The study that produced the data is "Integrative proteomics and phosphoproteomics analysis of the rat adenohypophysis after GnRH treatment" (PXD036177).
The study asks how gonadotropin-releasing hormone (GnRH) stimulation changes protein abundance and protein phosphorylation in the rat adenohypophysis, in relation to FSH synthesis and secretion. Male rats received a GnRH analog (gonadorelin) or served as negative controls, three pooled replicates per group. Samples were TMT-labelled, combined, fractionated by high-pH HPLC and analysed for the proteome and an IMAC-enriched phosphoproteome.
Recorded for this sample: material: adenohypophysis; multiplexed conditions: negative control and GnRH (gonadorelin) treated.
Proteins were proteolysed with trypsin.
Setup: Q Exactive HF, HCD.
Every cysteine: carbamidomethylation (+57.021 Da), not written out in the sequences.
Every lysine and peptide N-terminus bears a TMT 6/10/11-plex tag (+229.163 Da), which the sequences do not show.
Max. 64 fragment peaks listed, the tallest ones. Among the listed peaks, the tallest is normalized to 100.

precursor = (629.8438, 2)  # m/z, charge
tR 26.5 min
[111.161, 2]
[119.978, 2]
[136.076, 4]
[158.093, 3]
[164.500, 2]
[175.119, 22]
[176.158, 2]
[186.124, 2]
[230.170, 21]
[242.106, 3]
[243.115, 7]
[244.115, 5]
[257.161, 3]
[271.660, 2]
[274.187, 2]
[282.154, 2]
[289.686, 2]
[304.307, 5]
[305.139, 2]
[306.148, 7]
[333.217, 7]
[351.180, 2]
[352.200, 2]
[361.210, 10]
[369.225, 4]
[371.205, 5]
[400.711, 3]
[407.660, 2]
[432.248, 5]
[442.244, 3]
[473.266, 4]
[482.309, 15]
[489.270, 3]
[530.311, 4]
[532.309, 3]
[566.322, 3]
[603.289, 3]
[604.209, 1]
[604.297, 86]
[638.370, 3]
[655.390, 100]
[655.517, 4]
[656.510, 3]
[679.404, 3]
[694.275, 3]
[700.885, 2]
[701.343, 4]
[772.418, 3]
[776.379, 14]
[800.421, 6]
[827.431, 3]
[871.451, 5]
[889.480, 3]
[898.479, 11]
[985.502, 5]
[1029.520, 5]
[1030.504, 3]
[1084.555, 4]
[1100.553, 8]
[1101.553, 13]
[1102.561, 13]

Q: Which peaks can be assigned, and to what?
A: 175.119: y1 +R; 274.187: y2 +V; 655.390: y6; 827.431: y8 +GD; 898.479: y9 +A; 361.210: b1 +M; 432.248: b2 +A; 489.270: b3 +G; 604.297: b4 +D; 701.343: b5 +P; 800.421: b6 +V; 871.451: b7 +A; 985.502: b8 +N; 1084.555: b9 +V; 158.093: y1-17; 257.161: y2-17; 371.205: y3-17; 442.244: y4-17; 638.370: y6-17; 333.217: a1; 772.418: a6; 230.170: tag ion

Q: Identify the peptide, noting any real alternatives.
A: {"MAGDPVANVR": "firm, 99%"}

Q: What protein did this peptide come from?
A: Protein phosphatase 2 scaffold subunit A alpha (Ppp2r1a, A0ABK0M661), residues 528 to 537 (shared; other genes: 1).

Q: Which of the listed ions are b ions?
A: b1, b2, b3, b4, b5, b6, b7, b8 and b9.

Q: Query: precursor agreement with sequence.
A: The computed m/z is 629.8424; the error is therefore +2.2 ppm.